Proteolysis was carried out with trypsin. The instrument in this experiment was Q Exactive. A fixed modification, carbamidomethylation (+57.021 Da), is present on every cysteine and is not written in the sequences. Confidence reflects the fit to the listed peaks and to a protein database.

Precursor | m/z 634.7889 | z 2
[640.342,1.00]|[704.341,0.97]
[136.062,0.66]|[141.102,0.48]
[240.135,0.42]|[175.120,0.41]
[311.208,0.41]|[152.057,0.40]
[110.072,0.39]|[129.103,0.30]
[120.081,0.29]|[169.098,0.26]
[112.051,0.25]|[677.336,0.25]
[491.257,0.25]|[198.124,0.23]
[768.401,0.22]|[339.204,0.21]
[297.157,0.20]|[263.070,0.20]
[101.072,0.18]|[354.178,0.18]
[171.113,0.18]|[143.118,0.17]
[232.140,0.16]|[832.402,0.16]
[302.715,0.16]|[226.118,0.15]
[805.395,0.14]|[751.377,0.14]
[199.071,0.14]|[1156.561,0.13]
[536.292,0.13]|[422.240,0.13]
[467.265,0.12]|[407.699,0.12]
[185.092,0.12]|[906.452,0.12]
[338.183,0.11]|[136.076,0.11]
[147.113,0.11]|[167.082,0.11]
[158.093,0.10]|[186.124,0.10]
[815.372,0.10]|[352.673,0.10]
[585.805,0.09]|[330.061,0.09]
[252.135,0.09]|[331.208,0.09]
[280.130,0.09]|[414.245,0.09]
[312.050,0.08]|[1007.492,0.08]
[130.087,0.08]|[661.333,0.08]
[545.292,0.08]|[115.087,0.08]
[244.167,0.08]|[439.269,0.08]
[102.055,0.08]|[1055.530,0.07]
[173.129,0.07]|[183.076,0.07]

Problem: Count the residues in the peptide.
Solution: 11 residues long.

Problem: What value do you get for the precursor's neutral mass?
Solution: A neutral mass of 1267.563 Da follows from (m/z − 1.00728) × 2.

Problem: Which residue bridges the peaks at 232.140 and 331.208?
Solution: The residue mass of valine (V) is 99.068, which matches the gap of 99.068.

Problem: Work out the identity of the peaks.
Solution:
y1 +R: 175.120
y2 +G: 232.140
y3 +V: 331.208
y6 +PEM[Oxidation]: 704.341
y6²⁺: 352.673
y7 +Q: 832.402
b2 +LG: 171.113
y1-NH3: 158.093
y4-CH4SO: 414.245
y6-CH4SO: 640.342
y7-CH4SO: 768.401
y7-NH3: 815.372
y7-H2O²⁺: 407.699
b3-H3PO4: 240.135
b4-H3PO4: 339.204
b5-H3PO4: 467.265
a2: 143.118
precursor-H3PO4²⁺: 585.805
imm Q: 101.072
imm E: 102.055

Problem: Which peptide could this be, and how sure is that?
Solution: {"LGS[Phospho]VQPEM[Oxidation]VGR": "99%"}

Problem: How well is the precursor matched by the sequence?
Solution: Computed m/z 634.7889, giving 0.0 ppm error.

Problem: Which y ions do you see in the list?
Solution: y1, y2, y3, y6 and y7.

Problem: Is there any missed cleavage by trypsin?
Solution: No site was missed.

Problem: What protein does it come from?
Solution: Uncharacterized protein (NCU05265, Q7S8C0), residues 885 to 895.